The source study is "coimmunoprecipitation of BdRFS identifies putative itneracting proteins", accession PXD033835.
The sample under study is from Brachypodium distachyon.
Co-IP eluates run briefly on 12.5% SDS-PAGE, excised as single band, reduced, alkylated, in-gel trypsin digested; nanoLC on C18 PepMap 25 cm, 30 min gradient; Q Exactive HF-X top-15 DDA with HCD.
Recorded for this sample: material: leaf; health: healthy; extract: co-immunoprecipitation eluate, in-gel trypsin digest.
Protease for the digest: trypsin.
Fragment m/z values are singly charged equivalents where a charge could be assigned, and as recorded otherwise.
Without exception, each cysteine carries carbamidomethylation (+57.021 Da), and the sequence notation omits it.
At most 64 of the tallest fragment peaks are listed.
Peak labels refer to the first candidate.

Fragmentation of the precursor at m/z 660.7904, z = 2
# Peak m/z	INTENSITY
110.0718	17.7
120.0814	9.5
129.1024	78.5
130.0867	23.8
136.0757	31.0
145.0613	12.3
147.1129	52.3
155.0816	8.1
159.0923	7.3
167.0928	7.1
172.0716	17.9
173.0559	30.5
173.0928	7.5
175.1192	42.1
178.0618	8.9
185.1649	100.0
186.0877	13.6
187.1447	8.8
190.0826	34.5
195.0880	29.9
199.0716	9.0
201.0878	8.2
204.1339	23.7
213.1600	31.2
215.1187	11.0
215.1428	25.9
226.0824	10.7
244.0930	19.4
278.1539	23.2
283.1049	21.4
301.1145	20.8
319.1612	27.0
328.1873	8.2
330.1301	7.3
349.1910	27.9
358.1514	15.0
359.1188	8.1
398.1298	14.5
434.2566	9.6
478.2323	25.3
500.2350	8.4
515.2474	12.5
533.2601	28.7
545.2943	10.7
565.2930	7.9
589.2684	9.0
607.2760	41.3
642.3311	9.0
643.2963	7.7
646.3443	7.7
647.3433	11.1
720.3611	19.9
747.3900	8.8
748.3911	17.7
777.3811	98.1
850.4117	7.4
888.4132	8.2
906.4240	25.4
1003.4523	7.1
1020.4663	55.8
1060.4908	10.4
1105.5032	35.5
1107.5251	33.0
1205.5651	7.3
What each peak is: 147.1129 = y1 +K, 278.1539 = y2 +M, 349.1910 = y3 +A, 478.2323 = y4 +E, 607.2760 = y5 +E, 720.3611 = y6 +L, 777.3811 = y7 +G, 906.4240 = y8 +E, 1020.4663 = y9 +N, 173.0559 = b2 +DG, 301.1145 = b3 +Q, 129.1024 = y1-H2O, 130.0867 = y1-NH3, 589.2684 = y5-H2O, 888.4132 = y8-H2O, 283.1049 = b3-H2O, 398.1298 = b4-NH3, 145.0613 = a2, 330.1301 = internal-EEA
Ranking:
  DGQNEGLEEAMK - 0.99
Modified residues: none | Calculated mass: 1319.5663 Da | Bond coverage: 10 of 11 | Source protein: Uncharacterized protein (LOC100824994, I1HPC9) | Measured neutral mass: 1319.566 Da | Residues whose order the peaks leave open: D1-G2